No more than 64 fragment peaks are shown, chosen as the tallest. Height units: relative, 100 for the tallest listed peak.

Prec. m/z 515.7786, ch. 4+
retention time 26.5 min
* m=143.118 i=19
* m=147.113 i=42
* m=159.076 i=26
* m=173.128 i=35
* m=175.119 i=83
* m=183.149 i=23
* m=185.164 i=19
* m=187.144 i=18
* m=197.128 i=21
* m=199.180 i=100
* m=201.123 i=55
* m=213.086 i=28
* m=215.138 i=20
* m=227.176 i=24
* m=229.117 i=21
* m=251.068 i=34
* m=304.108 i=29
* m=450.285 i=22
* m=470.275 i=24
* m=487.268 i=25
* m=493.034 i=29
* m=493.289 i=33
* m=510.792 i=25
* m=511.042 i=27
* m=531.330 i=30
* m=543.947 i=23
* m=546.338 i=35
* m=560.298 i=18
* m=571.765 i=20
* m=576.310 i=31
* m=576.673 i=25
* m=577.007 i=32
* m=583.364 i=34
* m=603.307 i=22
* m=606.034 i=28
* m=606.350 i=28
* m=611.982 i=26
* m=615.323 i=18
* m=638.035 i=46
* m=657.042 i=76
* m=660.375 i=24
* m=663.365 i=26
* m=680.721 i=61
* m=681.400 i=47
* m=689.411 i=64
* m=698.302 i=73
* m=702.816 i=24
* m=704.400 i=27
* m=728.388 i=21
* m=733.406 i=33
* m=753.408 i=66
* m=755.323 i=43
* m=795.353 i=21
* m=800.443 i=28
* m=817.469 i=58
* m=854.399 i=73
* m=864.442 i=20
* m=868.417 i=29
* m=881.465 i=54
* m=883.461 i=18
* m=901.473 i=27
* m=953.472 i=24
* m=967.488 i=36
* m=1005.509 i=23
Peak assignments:
  175.119 y1 +R
  450.285 y3 +FK
  753.408 y6 +GM(+15.99)V
  881.465 y7 +Q
  611.982 y17+++
  227.176 b2 +IL
  689.411 y6-CH4SO
  817.469 y7-CH4SO
  864.442 y7-NH3
  199.180 a2
Peptide matches:
#1 ILGSGLHSSEVVQGM(+15.99)VFKR, 90%
Chemical formula: C90H150N26O27S; Intensity explained: 24%; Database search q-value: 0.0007; Precursor neutral mass: 2059.085 Da

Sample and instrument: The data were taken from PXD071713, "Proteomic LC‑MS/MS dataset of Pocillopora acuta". Species: Pocillopora acuta. The study asks which coral proteins change at the onset of metamorphosis, from swimming planula to the metamorphosis-committed settler (stage 4). Pools of larvae from distinct brooding Pocillopora acuta parent colonies were sampled at both stages to consider maternal carry-over effects. Digested with trypsin. Recorded with HCD fragmentation (instrument: Q Exactive HF).